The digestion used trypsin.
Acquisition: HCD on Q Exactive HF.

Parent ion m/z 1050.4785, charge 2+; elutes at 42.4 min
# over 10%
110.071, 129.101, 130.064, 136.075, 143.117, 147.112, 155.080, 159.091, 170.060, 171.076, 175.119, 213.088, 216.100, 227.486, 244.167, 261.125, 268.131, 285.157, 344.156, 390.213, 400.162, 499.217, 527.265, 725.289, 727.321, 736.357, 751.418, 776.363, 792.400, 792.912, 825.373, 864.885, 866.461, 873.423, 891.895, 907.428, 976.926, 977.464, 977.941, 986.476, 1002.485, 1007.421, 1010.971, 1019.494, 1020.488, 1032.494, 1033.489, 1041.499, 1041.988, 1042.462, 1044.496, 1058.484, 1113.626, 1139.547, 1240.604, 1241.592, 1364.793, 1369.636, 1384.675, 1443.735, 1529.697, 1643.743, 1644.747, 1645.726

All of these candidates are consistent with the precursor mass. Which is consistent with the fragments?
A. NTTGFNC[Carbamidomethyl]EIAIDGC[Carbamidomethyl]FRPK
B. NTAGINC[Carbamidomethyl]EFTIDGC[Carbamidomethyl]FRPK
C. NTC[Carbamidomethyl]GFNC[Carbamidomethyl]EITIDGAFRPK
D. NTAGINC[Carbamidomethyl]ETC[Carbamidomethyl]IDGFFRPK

Option D, NTAGINC[Carbamidomethyl]ETC[Carbamidomethyl]IDGFFRPK. The matched b and y ions number 3 for A, 10 for B, 3 for C and 12 for D.

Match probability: 99%
What each peak is: 129.101 y1-H2O, 147.112 y1, 216.100 b2, 244.167 y2, 285.157 internal GIN, 344.156 b4, 751.418 y6, 866.461 y7, 907.428 y15²⁺, 1041.499 precursor-H2O²⁺, 1041.988 precursor-NH3²⁺, 1139.547 y9, 1240.604 y10, 1369.636 y11, 1529.697 y12, 1643.743 y13, 1644.747 y13 isotope